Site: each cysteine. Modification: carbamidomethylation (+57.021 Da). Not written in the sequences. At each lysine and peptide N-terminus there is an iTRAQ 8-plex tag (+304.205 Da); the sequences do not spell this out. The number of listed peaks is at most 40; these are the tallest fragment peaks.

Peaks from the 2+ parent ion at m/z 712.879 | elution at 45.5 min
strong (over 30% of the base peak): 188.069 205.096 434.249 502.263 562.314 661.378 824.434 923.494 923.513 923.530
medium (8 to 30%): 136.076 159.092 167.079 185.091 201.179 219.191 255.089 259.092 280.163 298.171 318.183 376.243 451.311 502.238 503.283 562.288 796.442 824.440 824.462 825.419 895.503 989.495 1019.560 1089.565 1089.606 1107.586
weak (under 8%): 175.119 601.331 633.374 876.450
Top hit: EQVYVPSLW
Assignment confidence: very high
Chemical formula: C61[13C]7H101N14[15N]O18; Monoisotopic mass: 1423.7654 Da; Intensity explained: 40%; Cleavages seen: 7 of 8; Neutral mass: 1423.743 Da; Residues whose order the peaks leave open: P6-S7
Marked peaks:
136.076 → immonium Y
159.092 → immonium W
205.096 → y(1)
318.183 → y(2)
434.249 → b(1)
502.263 → y(4)
562.314 → b(2)
601.331 → y(5)
633.374 → a(3)
661.378 → b(3)
796.442 → a(4)
824.440 → b(4)
923.513 → b(5)
1089.565 → b(7)-H2O
1107.586 → b(7)

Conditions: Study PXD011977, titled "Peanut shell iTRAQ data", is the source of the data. Sample from Arachis hypogaea. Conditions of this sample: run type: fraction series; material: shell; extract: high-pH reversed-phase peptide fraction; itraq channels: mixed treatment conditions. The proteins had been digested by trypsin. MS used: TripleTOF 5600.